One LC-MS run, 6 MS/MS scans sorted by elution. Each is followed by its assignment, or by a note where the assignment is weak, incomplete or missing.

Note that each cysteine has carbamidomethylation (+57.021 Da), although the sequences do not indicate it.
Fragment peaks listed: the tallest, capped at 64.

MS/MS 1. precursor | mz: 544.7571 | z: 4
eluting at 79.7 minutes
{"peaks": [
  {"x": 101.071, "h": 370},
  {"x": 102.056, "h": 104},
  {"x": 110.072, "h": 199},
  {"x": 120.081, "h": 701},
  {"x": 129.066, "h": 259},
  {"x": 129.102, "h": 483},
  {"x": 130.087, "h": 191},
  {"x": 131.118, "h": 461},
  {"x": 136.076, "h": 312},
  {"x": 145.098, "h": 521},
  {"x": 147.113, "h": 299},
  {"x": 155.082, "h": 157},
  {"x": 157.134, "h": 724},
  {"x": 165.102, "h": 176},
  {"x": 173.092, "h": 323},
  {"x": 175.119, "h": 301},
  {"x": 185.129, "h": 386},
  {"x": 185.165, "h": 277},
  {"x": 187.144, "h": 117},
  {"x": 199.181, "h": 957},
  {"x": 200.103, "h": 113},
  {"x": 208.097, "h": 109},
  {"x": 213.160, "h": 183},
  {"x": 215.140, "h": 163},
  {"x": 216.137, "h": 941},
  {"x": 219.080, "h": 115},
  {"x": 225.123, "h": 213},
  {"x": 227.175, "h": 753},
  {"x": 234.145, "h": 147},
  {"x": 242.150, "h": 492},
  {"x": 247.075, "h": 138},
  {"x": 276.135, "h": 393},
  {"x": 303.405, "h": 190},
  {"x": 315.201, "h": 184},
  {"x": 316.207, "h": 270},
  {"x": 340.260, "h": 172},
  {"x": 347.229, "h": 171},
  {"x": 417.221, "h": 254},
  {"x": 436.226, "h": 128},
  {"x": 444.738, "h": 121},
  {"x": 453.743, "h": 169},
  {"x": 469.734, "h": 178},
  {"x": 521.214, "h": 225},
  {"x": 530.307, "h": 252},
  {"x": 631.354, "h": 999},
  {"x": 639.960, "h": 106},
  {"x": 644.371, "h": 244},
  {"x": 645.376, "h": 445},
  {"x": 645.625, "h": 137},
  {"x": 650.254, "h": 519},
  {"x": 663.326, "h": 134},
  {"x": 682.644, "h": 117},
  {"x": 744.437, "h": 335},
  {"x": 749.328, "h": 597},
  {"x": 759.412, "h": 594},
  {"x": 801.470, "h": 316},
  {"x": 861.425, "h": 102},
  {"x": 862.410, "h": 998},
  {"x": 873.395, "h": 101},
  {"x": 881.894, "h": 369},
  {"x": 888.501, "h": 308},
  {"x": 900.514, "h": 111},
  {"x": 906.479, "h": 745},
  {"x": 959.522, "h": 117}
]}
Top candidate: LQTASDESYKDPTNIQLSK with a calcium ion in place of two protons (+37.947 Da); the site is not settled
Est. probability: 0.40
Annotation: 101.071 -> Q immonium, 102.056 -> E immonium, 129.102 -> y1-18, 130.087 -> y1-17, 136.076 -> Y immonium, 147.113 -> y1, 216.137 -> y2-18, 225.123 -> b2-17, 234.145 -> y2, 242.150 -> b2, 315.201 -> a3, 347.229 -> y3, 645.625 -> y17(3+), 881.894 -> y15(2+), 900.514 -> y8

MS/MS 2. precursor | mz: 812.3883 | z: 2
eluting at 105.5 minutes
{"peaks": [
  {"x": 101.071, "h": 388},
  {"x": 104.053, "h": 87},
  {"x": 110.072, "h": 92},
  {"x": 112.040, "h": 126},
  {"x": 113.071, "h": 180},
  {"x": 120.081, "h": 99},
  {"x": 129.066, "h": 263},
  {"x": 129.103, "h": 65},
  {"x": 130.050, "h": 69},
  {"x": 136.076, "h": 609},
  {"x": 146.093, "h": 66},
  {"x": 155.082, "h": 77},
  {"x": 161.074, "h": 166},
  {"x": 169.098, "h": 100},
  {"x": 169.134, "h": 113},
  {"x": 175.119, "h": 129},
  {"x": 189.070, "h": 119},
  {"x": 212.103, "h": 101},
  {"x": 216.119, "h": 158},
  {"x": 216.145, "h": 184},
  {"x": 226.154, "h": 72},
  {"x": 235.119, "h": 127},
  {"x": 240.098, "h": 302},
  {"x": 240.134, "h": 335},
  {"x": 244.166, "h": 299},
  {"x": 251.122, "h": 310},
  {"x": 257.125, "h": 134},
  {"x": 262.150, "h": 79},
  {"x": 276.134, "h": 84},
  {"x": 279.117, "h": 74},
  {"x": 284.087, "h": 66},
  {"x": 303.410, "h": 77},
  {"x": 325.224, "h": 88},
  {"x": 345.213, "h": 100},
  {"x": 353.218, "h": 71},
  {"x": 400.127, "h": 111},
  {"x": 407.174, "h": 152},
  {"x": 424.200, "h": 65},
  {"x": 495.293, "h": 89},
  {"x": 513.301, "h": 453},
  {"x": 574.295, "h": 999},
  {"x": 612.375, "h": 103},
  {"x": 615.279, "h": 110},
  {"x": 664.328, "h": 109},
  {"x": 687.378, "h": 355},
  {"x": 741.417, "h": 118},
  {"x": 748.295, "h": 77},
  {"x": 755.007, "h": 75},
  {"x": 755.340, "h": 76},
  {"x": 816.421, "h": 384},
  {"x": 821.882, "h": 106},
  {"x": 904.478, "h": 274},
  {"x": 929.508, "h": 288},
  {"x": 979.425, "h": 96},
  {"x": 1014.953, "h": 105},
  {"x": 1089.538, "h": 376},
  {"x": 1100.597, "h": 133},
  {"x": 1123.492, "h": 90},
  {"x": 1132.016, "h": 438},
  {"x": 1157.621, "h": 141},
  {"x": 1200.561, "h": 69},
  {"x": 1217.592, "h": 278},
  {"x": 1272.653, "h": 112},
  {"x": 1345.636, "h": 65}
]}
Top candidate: GMYDGPVYEVPATPK
Est. probability: 0.90
Annotation: 104.053 -> M immonium, 129.103 -> y1-18, 136.076 -> Y immonium, 161.074 -> a2, 189.070 -> b2, 226.154 -> y2-18, 244.166 -> y2, 345.213 -> y3, 495.293 -> y5-18, 513.301 -> y5, 612.375 -> y6, 741.417 -> y7, 904.478 -> y8, 1100.597 -> y10, 1157.621 -> y11, 1272.653 -> y12
Probable second peptide in the scan: MFQQCLELPSQSR/2 at m/z 812.38, with 175.119 -> y1, 262.150 -> y2, 279.117 -> b2, 407.174 -> b3, 574.295 -> y5, 687.378 -> y6, 816.421 -> y7, 929.508 -> y8, 1089.538 -> y9, 1217.592 -> y10

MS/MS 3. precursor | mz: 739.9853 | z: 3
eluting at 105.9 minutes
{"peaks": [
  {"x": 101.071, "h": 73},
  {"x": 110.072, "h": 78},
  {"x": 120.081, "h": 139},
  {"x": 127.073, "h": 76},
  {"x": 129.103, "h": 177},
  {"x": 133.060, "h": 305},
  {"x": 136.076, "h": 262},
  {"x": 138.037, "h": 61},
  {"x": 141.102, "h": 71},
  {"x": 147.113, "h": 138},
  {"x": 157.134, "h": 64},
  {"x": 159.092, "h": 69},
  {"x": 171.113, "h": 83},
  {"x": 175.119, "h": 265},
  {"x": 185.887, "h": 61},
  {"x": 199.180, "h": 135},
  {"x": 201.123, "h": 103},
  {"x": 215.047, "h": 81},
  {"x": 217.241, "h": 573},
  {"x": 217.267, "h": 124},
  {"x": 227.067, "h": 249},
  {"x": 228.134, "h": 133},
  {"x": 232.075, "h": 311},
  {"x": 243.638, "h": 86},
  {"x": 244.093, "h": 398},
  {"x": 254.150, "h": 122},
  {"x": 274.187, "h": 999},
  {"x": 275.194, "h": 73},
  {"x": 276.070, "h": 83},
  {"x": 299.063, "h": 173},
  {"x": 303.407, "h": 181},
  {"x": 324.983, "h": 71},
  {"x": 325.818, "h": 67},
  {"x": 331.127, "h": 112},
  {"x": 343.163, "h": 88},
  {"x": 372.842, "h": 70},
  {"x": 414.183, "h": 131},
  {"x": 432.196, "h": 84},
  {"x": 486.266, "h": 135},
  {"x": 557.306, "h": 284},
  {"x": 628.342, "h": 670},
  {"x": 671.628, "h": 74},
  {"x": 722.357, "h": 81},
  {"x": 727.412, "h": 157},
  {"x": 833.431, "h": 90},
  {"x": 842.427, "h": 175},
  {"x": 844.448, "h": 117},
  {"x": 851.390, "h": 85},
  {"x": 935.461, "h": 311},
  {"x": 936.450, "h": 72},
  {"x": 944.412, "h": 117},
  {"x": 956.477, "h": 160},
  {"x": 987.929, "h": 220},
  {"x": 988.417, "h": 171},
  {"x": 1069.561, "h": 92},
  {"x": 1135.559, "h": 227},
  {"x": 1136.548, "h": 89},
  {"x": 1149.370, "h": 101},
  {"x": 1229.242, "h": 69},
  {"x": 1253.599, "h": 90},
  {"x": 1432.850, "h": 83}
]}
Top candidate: DQSGEYECSALNDVAAPDVR with a sodium ion in place of a proton (+21.982 Da) (unlocalised)
Est. probability: 0.90
Annotation: 101.071 -> Q immonium, 136.076 -> Y immonium, 171.113 -> internal VA, 175.119 -> y1, 227.067 -> b2-17, 228.134 -> internal LN, 243.638 -> y4(2+), 244.093 -> b2, 274.187 -> y2, 331.127 -> b3, 343.163 -> internal LND, 486.266 -> y4, 557.306 -> y5, 628.342 -> y6, 727.412 -> y7, 842.427 -> y8, 851.390 -> y15(2+), 944.412 -> y17(2+), 956.477 -> y9, 987.929 -> y18(2+), 1069.561 -> y10, 1149.370 -> b10

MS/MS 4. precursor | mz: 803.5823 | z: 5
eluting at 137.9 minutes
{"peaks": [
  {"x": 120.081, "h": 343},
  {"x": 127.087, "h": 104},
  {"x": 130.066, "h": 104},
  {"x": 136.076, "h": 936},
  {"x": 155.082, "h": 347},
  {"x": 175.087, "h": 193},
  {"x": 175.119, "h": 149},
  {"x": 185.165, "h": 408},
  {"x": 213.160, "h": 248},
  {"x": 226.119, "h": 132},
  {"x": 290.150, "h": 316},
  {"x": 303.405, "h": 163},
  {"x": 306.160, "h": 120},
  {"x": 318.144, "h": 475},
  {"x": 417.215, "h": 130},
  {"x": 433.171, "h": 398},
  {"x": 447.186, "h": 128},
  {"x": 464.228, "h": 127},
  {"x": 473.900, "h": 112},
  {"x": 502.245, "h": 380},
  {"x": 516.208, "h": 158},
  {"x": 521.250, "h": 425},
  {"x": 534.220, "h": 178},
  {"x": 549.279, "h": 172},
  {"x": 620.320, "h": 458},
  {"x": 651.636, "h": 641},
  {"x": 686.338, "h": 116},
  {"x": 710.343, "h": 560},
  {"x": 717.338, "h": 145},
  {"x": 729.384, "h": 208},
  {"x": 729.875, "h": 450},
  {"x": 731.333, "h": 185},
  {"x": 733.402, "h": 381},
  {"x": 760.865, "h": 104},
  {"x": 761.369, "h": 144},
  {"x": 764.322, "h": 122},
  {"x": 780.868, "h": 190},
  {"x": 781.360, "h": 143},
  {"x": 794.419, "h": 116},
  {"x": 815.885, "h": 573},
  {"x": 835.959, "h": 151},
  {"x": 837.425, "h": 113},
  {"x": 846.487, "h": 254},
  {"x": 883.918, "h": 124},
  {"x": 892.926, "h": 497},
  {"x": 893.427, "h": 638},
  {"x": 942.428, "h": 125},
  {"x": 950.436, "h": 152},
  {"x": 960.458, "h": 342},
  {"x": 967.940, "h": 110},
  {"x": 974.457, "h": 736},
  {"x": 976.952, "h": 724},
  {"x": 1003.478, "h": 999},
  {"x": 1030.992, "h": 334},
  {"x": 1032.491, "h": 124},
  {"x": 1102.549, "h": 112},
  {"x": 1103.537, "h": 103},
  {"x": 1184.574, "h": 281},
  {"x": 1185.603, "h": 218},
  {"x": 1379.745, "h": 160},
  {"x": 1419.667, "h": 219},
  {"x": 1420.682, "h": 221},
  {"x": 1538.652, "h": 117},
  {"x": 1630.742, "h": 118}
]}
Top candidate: EFSHMLSRPVPGYEPGYIPGYDTPGYVPGYHGPGYR via the M+1 peak
Est. probability: 0.90
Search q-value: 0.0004
Annotation: 120.081 -> F immonium, 127.087 -> internal PG-28, 136.076 -> Y immonium, 155.082 -> internal PG, 175.119 -> y1, 318.144 -> internal PGY, 417.215 -> internal VPGY, 433.171 -> internal PGYD, 447.186 -> internal PGYE, 473.900 -> y13(3+), 502.245 -> y9(2+), 534.220 -> internal PGYDT, 549.279 -> y5, 651.636 -> y18(3+), 686.338 -> y6, 710.343 -> y13(2+), 760.865 -> y14(2+), 761.369 -> y14(2+) isotope, 815.885 -> b14(2+), 883.918 -> b16-18(2+), 892.926 -> b16(2+), 893.427 -> b16(2+) isotope, 967.940 -> y18-18(2+), 974.457 -> b17(2+), 976.952 -> y18(2+), 1003.478 -> y9, 1030.992 -> b18(2+), 1102.549 -> y10, 1184.574 -> b10, 1419.667 -> y13, 1420.682 -> y13 isotope, 1630.742 -> b14

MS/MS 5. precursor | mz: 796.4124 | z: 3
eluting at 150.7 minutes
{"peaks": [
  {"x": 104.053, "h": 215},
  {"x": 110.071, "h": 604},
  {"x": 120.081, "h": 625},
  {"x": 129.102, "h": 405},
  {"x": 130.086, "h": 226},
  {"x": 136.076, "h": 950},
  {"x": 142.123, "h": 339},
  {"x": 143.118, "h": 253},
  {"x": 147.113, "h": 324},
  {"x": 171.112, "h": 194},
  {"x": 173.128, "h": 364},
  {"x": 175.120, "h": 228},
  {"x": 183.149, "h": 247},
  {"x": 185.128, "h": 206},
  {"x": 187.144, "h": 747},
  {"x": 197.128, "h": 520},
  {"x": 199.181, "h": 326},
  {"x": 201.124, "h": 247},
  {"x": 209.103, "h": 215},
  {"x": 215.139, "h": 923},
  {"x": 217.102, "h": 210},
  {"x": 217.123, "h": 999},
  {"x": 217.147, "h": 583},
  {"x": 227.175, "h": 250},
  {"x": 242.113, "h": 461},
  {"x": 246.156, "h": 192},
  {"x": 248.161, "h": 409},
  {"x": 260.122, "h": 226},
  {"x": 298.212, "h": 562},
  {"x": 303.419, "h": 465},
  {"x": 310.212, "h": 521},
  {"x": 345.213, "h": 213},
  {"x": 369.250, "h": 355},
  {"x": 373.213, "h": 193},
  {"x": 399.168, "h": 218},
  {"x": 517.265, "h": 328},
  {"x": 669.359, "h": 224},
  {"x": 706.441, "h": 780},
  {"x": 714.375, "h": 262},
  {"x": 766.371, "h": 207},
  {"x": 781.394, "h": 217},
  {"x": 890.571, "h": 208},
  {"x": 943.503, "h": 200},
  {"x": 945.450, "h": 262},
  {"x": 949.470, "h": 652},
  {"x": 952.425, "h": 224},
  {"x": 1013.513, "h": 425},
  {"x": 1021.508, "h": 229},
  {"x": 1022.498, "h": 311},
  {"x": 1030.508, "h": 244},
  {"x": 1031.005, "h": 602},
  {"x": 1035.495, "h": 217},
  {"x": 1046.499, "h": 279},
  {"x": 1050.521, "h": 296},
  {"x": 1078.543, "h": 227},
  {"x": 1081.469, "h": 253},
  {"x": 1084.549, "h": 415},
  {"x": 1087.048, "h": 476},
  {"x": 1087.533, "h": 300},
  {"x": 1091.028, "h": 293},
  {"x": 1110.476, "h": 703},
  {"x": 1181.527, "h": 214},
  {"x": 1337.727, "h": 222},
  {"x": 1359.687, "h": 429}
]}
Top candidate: LTLYDIAHTPGVAADLSHIETK + a sodium ion in place of a proton (+21.982 Da) (site open)
Est. probability: 0.40
Annotation: 110.071 -> H immonium, 129.102 -> y1-18, 130.086 -> y1-17, 136.076 -> Y immonium, 147.113 -> y1, 187.144 -> a2, 197.128 -> b2-18, 215.139 -> b2, 248.161 -> y2, 310.212 -> b3-18, 669.359 -> y13(2+), 714.375 -> y6, 949.470 -> b8, 1013.513 -> y9, 1021.508 -> y19-18(2+), 1030.508 -> y19(2+), 1050.521 -> b9, 1078.543 -> y20-17(2+), 1084.549 -> y10, 1087.048 -> y20(2+), 1337.727 -> y13

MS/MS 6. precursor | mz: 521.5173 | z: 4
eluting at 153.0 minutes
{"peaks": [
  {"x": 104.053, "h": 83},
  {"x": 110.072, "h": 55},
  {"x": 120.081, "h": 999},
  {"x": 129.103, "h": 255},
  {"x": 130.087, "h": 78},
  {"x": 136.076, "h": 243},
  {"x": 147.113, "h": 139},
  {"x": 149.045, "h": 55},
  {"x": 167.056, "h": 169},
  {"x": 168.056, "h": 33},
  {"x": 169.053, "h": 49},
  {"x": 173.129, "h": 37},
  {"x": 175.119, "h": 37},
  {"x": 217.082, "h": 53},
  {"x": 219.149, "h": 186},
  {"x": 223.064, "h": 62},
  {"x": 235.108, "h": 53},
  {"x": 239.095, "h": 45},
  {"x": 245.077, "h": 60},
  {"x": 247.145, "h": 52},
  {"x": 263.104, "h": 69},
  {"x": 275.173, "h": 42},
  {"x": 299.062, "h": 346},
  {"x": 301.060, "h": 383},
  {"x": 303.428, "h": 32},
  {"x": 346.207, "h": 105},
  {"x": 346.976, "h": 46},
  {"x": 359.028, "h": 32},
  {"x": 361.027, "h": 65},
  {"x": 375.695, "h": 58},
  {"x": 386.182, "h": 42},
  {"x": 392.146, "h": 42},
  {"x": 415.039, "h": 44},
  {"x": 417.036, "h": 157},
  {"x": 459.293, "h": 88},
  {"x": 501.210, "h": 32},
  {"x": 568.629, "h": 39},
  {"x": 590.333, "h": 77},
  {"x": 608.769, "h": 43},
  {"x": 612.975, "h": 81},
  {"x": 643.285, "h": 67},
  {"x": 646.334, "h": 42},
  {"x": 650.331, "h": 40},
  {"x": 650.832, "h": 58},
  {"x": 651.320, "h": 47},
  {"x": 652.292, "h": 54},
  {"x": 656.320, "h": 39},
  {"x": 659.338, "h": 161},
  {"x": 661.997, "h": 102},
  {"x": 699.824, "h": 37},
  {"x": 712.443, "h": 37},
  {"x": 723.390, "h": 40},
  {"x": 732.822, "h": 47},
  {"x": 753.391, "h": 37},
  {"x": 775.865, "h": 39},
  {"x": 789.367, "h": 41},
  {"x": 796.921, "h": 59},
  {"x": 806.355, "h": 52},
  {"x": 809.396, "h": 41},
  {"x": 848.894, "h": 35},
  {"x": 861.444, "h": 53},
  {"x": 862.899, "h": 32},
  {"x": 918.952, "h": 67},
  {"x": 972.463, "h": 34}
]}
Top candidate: VFDEFKPLVEEPQNLIK plus a calcium ion in place of two protons (+37.947 Da), site not determined
Est. probability: 0.90
Annotation: 120.081 -> F immonium, 129.103 -> y1-18, 130.087 -> y1-17, 147.113 -> y1, 219.149 -> a2, 247.145 -> b2, 392.146 -> internal FDE, 612.975 -> y15(3+), 650.331 -> y11-18(2+), 650.832 -> y11-17(2+), 659.338 -> y11(2+), 661.997 -> y16(3+), 712.443 -> y6, 723.390 -> y12(2+), 796.921 -> y13(2+), 861.444 -> y14(2+), 918.952 -> y15(2+)

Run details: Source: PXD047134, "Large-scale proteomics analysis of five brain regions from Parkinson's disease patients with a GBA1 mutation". The sample comes from Homo sapiens. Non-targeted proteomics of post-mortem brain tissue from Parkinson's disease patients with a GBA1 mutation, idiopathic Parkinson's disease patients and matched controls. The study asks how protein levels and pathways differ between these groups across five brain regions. The sample: material: brain tissue; clinical group: idiopathic Parkinson's disease. Peptides were generated by digestion with trypsin. Data were collected with HCD fragmentation on Q Exactive HF.